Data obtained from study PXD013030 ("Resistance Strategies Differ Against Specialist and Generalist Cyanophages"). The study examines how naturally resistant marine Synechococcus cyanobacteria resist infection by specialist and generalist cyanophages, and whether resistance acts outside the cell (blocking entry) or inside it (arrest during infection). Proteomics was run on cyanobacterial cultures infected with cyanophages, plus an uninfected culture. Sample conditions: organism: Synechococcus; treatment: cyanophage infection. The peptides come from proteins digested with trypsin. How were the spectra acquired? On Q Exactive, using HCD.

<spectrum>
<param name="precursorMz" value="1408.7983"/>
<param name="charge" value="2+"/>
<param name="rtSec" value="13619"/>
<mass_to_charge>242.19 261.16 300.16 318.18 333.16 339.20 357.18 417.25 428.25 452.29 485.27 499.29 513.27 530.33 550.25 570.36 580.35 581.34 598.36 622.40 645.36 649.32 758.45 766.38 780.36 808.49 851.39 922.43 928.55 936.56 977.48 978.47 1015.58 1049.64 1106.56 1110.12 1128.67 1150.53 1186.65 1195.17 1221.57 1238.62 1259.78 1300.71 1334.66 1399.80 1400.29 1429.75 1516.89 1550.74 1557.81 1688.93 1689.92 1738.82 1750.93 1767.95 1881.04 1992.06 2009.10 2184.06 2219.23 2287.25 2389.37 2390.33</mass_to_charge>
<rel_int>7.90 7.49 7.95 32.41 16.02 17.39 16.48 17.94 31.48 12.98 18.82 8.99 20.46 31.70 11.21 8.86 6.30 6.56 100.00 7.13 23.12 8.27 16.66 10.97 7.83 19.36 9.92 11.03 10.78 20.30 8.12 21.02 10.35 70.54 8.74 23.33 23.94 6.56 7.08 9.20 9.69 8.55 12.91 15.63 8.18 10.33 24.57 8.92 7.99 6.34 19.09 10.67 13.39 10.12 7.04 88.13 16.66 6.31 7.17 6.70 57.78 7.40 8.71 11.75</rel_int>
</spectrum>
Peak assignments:
y2	261.16
y3	318.18
y4	417.25
y5	530.33
y6	645.36
y7	758.45
y9	928.55
y10	1015.58
y11	1128.67
y13	1300.71
y14	1429.75
y16	1557.81
y18	1767.95
y19	1881.04
y20	2009.10
y22	2219.23
y22^2	1110.12
y24^2	1195.17
b2	242.19
b4	428.25
b5	499.29
b6	598.36
b8	808.49
b9	936.56
b10	1049.64
b12	1259.78
b15	1516.89
b17	1688.93
b23	2287.25
y18-NH3	1750.93
y20-NH3	1992.06
y24-NH3^2	1186.65
b6-H2O	580.35
b6-NH3	581.34
a6	570.36
prec-H2O^2	1399.80
prec-NH3^2	1400.29
int(PIQ)	339.20
int(AN[Deamidated]AV)	357.18
int(PIQL)	452.29
b17+i	1689.92
Rank 1: LKAN[Deamidated]AVPIQLPIGAEGDLSGIIDLVGNK (high, 98%)
Modified residues: deamidation on N4; Chemical formula: C126H214N32O40; Calculated mass: 2815.5695 Da; Matched intensity: 78%; Bonds covered: 19 of 27